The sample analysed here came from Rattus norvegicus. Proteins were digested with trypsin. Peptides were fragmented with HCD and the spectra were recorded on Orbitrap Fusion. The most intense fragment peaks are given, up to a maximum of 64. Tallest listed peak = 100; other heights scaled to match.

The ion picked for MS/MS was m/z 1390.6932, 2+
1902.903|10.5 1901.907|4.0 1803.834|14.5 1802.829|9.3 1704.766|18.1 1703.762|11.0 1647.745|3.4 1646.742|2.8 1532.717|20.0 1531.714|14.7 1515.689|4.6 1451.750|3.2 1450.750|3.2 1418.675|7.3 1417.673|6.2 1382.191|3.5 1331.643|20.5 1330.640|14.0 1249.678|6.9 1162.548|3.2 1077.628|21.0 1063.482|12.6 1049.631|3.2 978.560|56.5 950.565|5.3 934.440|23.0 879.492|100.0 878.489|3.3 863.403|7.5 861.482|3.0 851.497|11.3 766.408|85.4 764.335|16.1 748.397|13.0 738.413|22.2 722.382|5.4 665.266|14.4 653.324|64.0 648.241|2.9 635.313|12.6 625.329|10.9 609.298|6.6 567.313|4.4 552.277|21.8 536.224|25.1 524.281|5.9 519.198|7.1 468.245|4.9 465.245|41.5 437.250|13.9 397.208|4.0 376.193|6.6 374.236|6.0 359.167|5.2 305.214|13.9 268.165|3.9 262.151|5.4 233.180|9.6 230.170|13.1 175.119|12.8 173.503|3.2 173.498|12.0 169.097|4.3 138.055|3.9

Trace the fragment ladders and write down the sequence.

Neutral mass 2779.372 Da (precursor m/z 1390.6932, 2+).

y ions: C-terminus first, starting mass water plus a proton (19.018):
y1 175.119: +156.101 = R
y2 262.151: +87.032 = S
y3 376.193: +114.042 = N
y4 536.224: +160.031 = C(+57.02)
y5 665.266: +129.042 = E
y6 764.335: +99.069 = V
y7 863.403: +99.068 = V
y8 934.440: +71.037 = A
y9 1063.482: +129.042 = E
y10 1162.548: +99.066 = V
y12 1330.640: +168.092 = tentatively A + P, order unknown
y13 1417.673: +87.033 = S
y14 1531.714: +114.041 = N
y15 1646.742: +115.028 = D
y16 1703.762: +57.020 = G
y17 1802.829: +99.067 = V
y18 1901.907: +99.078 = V
Delta (MH+ - last y): 878.47 = residues left unassigned

Here is the b series, read from the N-terminus and starting from a proton (1.007):
b1 465.245: +464.238 = C(+57.02) with the terminal +304.21
b2 552.277: +87.032 = S
b3 653.324: +101.047 = T
b4 766.408: +113.084 = L/I
b5 879.492: +113.084 = L/I
b6 978.560: +99.068 = V
b7 1077.628: +99.068 = V
b9 1249.678: +172.050 = tentatively D + G, order unknown
b11 1450.750: +201.072 = tentatively N + S, order unknown

Putting the steps together: (+304.21)-C(+57.02)STLLVVGDNS<gap 168.092>VEAVVEC(+57.02)NSR. This is not a full sequence. Each L may be isoleucine.

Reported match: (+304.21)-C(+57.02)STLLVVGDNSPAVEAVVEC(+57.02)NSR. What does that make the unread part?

- PA: calculated 168.090, observed 168.092
Calculated mass 2779.381 Da; observed 2779.372 Da.

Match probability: 99%
Fragment ions: [(175.119, "y_1"), (262.151, "y_2"), (376.193, "y_3"), (536.224, "y_4"), (665.266, "y_5"), (764.335, "y_6"), (863.403, "y_7"), (934.440, "y_8"), (1063.482, "y_9"), (1162.548, "y_10"), (1330.640, "y_12"), (1417.673, "y_13"), (1531.714, "y_14"), (1646.742, "y_15"), (1703.762, "y_16"), (1802.829, "y_17"), (1901.907, "y_18"), (465.245, "b_1"), (552.277, "b_2"), (653.324, "b_3"), (766.408, "b_4"), (879.492, "b_5"), (978.560, "b_6"), (1077.628, "b_7"), (1249.678, "b_9"), (1450.750, "b_11"), (359.167, "y_3-NH3"), (519.198, "y_4-NH3"), (648.241, "y_5-NH3"), (635.313, "b_3-H2O"), (748.397, "b_4-H2O"), (861.482, "b_5-H2O"), (437.250, "a_1"), (524.281, "a_2"), (625.329, "a_3"), (738.413, "a_4"), (851.497, "a_5"), (950.565, "a_6"), (1049.631, "a_7"), (1382.191, "p-NH3²⁺"), (169.097, "internal-PA"), (268.165, "internal-PAV"), (397.208, "internal-PAVE"), (468.245, "internal-PAVEA"), (567.313, "internal-PAVEAV"), (305.214, "tag ion"), (1331.643, "y_12 13C"), (1418.675, "y_13 13C"), (1451.750, "b_11 13C"), (1532.717, "y_14 13C"), (1647.745, "y_15 13C"), (1704.766, "y_16 13C"), (1803.834, "y_17 13C")]